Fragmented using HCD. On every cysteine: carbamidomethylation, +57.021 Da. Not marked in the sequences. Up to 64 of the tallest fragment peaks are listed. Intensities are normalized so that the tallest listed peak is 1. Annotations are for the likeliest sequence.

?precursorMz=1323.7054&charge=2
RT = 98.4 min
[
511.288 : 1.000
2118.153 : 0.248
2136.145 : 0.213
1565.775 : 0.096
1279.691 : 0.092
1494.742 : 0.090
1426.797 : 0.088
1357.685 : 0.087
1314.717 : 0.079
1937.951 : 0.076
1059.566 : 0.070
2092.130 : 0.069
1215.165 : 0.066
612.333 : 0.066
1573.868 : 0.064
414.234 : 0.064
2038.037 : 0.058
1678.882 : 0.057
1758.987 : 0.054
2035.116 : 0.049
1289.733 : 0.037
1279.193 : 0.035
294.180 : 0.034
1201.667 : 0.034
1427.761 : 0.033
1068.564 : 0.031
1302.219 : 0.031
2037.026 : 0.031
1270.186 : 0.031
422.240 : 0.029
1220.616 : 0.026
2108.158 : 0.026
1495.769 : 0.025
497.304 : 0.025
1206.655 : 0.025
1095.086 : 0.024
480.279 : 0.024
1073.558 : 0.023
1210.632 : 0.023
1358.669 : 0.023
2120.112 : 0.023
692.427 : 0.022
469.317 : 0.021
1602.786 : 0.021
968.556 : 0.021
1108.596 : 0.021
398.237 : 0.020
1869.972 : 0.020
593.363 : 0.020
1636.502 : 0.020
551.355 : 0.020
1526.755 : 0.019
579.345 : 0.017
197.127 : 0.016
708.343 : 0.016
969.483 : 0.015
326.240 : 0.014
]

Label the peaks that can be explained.
414.234 (y4), 511.288 (y5 +P), 612.333 (y6 +T), 1073.558 (y10), 1220.616 (y11 +F), 1357.685 (y12 +H), 1494.742 (y13 +H), 1565.775 (y14 +A), 1678.882 (y15 +L), 1937.951 (y17 +CV), 969.483 (y17++), 2037.026 (y18 +V), 1210.632 (y22++), 398.237 (b4), 497.304 (b5 +V), 968.556 (b9), 1289.733 (b12 +LAH), 1426.797 (b13 +H), 1573.868 (b14 +F), 1758.987 (b16 +GK), 2035.116 (b18 +EF), 2136.145 (b19 +T), 1068.564 (b19++), 1215.165 (b22++ +PPV), 1279.193 (b23++ +Q), 480.279 (b5-NH3), 593.363 (b6-NH3), 692.427 (b7-NH3), 2118.153 (b19-H2O), 1059.566 (b19-H2O++), 1108.596 (b20-NH3++), 1206.655 (b22-NH3++), 1270.186 (b23-H2O++), 1314.717 (prec-H2O++), 197.127 (internal PV), 294.180 (internal PPV), 422.240 (internal PPVQ), 1279.691 (b23++ iso1), 2038.037 (y18 iso1)

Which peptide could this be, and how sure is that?
1) LLGNVLVCVLAHHFGKEFTPPVQA, good

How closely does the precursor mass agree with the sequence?
The theoretical m/z is 1323.7149, which gives an error of -7.2 ppm.

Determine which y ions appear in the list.
y4, y5, y6, y10, y11, y12, y13, y14, y15, y17, y18 and y22.